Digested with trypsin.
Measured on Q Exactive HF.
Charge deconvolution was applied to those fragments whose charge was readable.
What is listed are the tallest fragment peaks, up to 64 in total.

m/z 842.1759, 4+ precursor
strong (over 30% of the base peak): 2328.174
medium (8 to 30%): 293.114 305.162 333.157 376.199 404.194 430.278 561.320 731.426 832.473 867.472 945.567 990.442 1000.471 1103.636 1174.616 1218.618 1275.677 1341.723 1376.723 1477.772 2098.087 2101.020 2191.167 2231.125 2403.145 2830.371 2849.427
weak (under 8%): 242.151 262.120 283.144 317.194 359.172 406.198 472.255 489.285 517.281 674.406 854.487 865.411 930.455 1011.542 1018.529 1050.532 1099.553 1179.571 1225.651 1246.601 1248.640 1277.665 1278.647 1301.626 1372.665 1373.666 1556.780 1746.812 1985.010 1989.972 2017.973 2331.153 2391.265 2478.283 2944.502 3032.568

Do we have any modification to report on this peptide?
No, none to report.

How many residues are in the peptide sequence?
Its length is 35 residues.

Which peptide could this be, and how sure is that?
AGGFALGGEQSGHVIALDHATTGDGTLTGLMLAAR
Assignment confidence: very high, 99%

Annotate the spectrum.
internal-ALG 242.151
internal-GGF 262.120
a4 305.162
y3 317.194
b4 333.157
a5 376.199
b5 404.194
y4 430.278
a6 489.285
b6 517.281
y5 561.320
y6 674.406
y7 731.426
y8 832.473
y11 1103.636
y13 1275.677
y14 1376.723
y15 1477.772
y20 1985.010
b21 1989.972
y21 2098.087
y24 2391.265
b26-H2O 2403.145
y25 2478.283
y29 2849.427
y30-H2O 2944.502

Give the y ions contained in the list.
y3, y4, y5, y6, y7, y8, y11, y13, y14, y15, y20, y21, y24, y25 and y29.

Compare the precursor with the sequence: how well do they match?
Theory gives m/z 842.1781; the error is then -2.6 ppm.

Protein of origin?
Phosphoglucosamine mutase (glmM, A0ABY3Z3M7), residues 323 to 357.